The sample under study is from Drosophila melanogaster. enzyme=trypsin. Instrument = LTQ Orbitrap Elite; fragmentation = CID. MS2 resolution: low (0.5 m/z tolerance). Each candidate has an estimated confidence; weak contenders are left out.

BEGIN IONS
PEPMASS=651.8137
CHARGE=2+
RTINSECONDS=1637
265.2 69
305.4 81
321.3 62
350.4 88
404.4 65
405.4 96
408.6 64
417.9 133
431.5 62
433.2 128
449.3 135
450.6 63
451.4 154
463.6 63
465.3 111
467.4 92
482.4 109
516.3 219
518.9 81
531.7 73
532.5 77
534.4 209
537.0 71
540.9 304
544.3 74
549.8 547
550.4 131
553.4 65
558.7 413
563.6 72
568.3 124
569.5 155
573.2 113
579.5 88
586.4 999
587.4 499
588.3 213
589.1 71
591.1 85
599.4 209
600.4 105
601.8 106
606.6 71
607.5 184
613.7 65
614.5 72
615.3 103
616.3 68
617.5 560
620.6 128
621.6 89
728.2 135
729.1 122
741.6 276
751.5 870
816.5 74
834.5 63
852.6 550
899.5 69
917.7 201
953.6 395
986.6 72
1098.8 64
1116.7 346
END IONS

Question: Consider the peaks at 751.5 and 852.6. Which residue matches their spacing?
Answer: The step is 101.1; threonine (T) has residue mass 101.0 and matches it.

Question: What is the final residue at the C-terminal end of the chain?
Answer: Lysine [K].

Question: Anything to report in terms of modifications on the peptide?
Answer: Yes, this peptide has oxidation on M10.

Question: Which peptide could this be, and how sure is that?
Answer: SVYTTTPASM[Oxidation]TK - 0.99

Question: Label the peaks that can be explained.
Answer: 751.5 y7, 852.6 y8, 558.7 y10++, 953.6 y9, 1116.7 y10, 534.4 b5-H2O, 451.4 b4, 465.3 y4-NH3, 482.4 y4, 350.4 b3, 553.4 y5, 1098.8 y10-H2O, 834.5 y8-H2O

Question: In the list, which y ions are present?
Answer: y4, y5, y7, y8, y9 and y10.